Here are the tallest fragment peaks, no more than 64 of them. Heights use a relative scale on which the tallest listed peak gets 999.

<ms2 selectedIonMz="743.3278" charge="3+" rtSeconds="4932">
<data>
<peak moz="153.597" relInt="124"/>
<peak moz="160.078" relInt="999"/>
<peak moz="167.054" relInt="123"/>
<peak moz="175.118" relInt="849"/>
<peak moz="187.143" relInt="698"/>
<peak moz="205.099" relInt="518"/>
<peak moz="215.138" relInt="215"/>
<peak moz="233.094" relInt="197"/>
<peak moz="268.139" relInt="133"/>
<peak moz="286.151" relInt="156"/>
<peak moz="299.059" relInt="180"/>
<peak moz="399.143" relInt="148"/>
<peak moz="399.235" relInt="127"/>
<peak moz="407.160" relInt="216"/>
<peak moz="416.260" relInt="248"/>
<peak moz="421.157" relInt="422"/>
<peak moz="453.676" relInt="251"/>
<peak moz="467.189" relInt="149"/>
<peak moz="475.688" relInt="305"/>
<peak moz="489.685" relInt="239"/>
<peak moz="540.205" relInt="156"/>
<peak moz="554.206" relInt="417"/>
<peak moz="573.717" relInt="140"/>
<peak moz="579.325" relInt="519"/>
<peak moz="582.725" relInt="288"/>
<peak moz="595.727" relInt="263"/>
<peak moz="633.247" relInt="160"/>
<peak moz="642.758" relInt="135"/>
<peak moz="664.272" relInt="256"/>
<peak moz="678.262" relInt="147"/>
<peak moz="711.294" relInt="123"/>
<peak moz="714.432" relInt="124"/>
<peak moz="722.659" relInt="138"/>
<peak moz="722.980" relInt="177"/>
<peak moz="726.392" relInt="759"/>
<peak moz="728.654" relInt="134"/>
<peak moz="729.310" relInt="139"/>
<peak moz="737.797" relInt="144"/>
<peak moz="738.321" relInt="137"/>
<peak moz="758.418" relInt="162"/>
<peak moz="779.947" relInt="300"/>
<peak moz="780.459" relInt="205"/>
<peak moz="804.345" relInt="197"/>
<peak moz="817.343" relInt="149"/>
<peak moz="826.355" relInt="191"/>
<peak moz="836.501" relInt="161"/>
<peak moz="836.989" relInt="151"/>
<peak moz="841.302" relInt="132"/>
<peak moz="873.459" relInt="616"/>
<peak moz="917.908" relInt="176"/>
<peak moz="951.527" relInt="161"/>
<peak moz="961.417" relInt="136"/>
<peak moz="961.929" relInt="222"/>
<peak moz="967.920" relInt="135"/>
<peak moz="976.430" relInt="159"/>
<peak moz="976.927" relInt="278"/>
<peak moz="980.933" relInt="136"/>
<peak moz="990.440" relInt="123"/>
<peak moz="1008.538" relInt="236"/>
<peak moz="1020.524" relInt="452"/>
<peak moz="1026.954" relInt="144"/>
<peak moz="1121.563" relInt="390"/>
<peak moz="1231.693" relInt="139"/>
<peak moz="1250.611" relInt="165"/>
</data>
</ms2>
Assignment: MTGSSLPEHETFFFYLQR plus a calcium ion in place of two protons (+37.947 Da), site not determined
Reliability: 90%
Other candidates: nothing close
Observed mass: 2226.962 Da
Ion assignments: 175.118 is y1; 205.099 is a2; 233.094 is b2; 286.151 is y2-17; 399.235 is y3-17; 416.260 is y3; 489.685 is b9(2+); 554.206 is b10(2+); 579.325 is y4; 595.727 is b11-18(2+); 678.262 is b12(2+); 726.392 is y5; 826.355 is y12(2+); 841.302 is b8; 873.459 is y6; 917.908 is y14-17(2+); 961.417 is y15-17(2+); 1020.524 is y7; 1121.563 is y8; 1250.611 is y9

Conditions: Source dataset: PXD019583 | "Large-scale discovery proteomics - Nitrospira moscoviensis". Taxon: Nitrospira moscoviensis. Sample conditions: run type: fraction series; strain: M-1; genome: NZ_CP011801.1; material: cells; medium: NOB mineral salts medium with nitrite; setting: membrane bioreactor, steady state; extract: soluble protein fraction, high pH reversed-phase fractionated; fraction: high pH fraction 7. Cleaved with trypsin. The instrument used was Q Exactive.